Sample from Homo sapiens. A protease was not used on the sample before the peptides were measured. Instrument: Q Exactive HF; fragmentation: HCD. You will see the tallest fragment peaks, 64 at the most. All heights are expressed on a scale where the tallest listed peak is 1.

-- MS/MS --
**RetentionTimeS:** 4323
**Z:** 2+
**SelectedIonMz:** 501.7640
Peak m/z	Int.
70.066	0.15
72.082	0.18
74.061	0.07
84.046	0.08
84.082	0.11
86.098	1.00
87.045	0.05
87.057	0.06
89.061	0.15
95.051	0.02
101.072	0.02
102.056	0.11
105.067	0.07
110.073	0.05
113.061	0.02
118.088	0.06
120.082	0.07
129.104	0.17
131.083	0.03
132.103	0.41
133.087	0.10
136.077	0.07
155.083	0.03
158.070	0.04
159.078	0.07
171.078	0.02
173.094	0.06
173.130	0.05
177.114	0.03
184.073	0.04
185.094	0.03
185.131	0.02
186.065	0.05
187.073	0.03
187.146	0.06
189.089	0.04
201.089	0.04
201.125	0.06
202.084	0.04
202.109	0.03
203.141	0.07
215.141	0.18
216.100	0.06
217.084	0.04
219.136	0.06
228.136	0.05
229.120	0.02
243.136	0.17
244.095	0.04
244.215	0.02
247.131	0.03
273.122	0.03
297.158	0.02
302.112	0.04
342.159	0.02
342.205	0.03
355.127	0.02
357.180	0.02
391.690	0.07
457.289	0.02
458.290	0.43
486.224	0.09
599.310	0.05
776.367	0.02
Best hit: LEENINSAL
Estimated probability: 0.99
Molecular formula: C42H71N11O17; Share of listed intensity explained: 42%; Backbone bonds with an ion: 5 of 8; Protein: Conserved oligomeric Golgi complex subunit 5 (COG5, Q9UP83); Protein's organism: Homo sapiens; Measured neutral mass: 1001.513 Da
Identified fragments: imm. E-H2O (84.046) | imm. L/I (86.098) | imm. N (87.057) | imm. E (102.056) | y(1) (132.103) | y(2)-H2O (185.131) | y(2) (203.141) | a(2) (215.141) | b(2) (243.136) | int. NSA (273.122) | int. ENI (357.180) | b(4) (486.224) | b(5) (599.310)